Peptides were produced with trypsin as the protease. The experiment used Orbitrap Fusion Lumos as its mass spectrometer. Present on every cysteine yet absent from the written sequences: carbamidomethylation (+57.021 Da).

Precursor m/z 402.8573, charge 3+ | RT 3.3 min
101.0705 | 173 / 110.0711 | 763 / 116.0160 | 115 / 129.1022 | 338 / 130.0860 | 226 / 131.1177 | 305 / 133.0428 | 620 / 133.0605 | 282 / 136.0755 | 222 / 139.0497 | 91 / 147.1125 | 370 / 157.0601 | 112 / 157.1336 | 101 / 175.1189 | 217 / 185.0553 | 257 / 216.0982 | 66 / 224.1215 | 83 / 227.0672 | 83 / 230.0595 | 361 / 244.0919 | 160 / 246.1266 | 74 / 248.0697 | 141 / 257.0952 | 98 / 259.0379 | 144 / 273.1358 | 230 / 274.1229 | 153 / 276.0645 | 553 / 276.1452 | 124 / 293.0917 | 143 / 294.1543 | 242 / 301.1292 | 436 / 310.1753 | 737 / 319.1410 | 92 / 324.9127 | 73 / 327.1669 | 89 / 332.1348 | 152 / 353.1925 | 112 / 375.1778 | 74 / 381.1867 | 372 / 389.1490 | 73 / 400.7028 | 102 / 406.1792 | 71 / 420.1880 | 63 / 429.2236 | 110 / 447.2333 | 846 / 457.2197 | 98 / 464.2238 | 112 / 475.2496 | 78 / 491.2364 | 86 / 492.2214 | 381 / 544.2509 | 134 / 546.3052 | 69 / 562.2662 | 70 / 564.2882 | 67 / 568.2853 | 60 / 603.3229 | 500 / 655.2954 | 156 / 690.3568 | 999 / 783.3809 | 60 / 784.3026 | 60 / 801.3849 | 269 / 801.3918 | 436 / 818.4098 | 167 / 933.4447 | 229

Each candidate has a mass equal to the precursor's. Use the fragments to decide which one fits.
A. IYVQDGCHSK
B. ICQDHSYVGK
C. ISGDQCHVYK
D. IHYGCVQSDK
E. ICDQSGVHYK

E, ICDQSGVHYK.

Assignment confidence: confident
Peak assignments: 101.07 is imm. Q, 110.07 is imm. H, 129.10 is y1-H2O, 130.09 is y1-NH3, 133.04 is imm. C(cam), 136.08 is imm. Y, 147.11 is y1, 216.10 is int(QS), 224.12 is y3²⁺, 244.09 is int(DQ), 246.13 is a2, 248.07 is int(CD-CO), 273.14 is int(HY-CO), 274.12 is b2, 276.06 is int(CD), 294.15 is int(GVH), 301.13 is int(HY), 310.18 is y2, 381.19 is int(SGVH), 389.15 is b3, 400.70 is y7-H2O²⁺, 429.22 is y3-H2O, 447.23 is y3, 457.22 is int(GVHY), 546.31 is y4, 603.32 is y5, 690.36 is y6, 801.39 is y7-NH3, 818.41 is y7, 933.44 is y8